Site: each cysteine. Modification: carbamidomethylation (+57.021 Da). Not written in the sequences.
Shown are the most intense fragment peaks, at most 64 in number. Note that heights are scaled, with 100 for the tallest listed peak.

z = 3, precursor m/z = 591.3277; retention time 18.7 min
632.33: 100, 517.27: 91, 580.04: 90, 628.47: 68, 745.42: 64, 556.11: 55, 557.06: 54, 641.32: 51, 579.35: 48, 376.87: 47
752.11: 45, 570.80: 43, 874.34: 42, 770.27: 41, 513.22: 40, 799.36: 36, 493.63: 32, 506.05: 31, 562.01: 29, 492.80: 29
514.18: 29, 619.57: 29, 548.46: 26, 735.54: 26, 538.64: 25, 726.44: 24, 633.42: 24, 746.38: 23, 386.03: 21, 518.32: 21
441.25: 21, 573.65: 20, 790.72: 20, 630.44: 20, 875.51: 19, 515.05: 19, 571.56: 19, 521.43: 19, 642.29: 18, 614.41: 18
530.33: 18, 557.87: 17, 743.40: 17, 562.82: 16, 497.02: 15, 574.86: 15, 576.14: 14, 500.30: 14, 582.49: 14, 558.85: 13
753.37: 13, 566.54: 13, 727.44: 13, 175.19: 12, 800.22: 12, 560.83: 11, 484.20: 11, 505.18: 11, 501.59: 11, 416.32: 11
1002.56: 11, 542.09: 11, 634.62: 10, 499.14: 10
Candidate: LRNEKEQELDTLKR
ID confidence: confident, 99%
Formula: C74H130N24O26
Monoisotopic mass: 1770.9588 Da
Precursor mass error: +1.4 ppm
Backbone bonds with an ion: 11 of 13
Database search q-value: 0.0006
Protein match: DNA topoisomerase 2-alpha (TOP2A, P11388)
Location: 1147-1160
Taxon: Homo sapiens
Precursor neutral mass: 1770.961 Da
Order not fixed by the main ion series: L1-R2, N3-E4
Assignments: 632.33 y5, 517.27 y4, 628.47 b10^2+, 745.42 y6, 641.32 b5, 752.11 y12^2+, 570.80 b9^2+, 874.34 y7, 770.27 b6, 513.22 b4, 799.36 b13^2+, 735.54 b12^2+, 726.44 b12-18^2+, 633.42 y5 isotope, 746.38 y6 isotope, 518.32 y4 isotope, 630.44 y10^2+, 875.51 y7 isotope, 642.29 b5 isotope, 500.30 y4-17, 753.37 b6-17, 566.54 y9^2+, 175.19 y1, 505.18 b8-18^2+, 501.59 y8^2+ or y12^3+, 416.32 y3, 1002.56 y8

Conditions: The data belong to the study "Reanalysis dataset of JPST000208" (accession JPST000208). The sample was prepared from Homo sapiens. Conditions of this sample: material: cultured cells; health: colorectal cancer; mixed cell lines: SW480 (non-metastatic) and SW620 (metastatic). The digestion used trypsin. Instrument of acquisition: LTQ Orbitrap Velos. Fragment masses are of low resolution, good to about 0.5 m/z.